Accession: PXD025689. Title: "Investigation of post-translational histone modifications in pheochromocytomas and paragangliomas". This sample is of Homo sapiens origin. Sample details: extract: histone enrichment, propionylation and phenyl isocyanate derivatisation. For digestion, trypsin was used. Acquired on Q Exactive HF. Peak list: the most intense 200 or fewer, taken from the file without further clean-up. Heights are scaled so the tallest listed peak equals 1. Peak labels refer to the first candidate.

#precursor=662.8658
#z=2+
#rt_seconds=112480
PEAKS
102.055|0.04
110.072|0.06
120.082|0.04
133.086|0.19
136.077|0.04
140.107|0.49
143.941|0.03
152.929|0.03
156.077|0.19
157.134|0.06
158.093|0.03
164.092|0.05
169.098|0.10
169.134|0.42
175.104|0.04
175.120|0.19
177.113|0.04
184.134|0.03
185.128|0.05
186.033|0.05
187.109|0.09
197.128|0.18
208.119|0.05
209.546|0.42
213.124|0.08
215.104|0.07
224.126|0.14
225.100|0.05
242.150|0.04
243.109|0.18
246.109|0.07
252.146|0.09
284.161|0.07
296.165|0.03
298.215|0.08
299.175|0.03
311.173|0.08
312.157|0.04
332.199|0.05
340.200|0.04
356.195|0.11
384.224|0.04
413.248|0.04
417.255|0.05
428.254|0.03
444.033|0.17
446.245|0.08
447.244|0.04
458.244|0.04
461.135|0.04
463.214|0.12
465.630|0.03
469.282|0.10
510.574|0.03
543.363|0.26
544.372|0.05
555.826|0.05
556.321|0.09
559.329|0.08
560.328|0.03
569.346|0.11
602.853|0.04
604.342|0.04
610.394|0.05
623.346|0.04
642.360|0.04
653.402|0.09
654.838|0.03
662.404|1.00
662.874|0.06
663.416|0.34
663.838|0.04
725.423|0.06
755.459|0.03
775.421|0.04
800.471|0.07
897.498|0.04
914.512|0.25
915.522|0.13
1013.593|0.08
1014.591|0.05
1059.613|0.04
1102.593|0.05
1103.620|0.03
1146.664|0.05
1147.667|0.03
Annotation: Imm-H = 110.07; Imm-F = 120.08; y_1 = 156.08; a_2 = 187.11; b_2 = 215.10; y_2-H2O = 225.10; y_2 = 243.11; a_3 = 284.16; int(PVN) = 311.17; b_3 = 312.16; y_3 = 356.20; int(NFK(+56.03)) = 446.25; int(NFK(+56.03)) 13C = 447.24; int(PVNF) = 458.24; y_4 = 469.28; y_9++ = 555.83; int(NFK(+56.03)L) = 559.33; int(NFK(+56.03)L) 13C = 560.33; int(PVNFK(+56.03)) = 642.36; y_5 = 653.40; prec++ = 662.87; y_6 = 800.47; y_7-NH3 = 897.50; y_7 = 914.51; y_7 13C = 915.52; y_8 = 1013.59; y_8 13C = 1014.59
Interpretation: VDPVNFK(+56.03)LLSH - 90%
Elemental formula: C62H97N15O17
Theoretical neutral mass: 1323.7187 Da
Precursor error: -1.2 ppm
Intensity explained: 27%
Cleavages seen: 9 of 10
Observed mass: 1323.717 Da
Specificity: one end was not made by the enzyme
Order taken from the database: V1-D2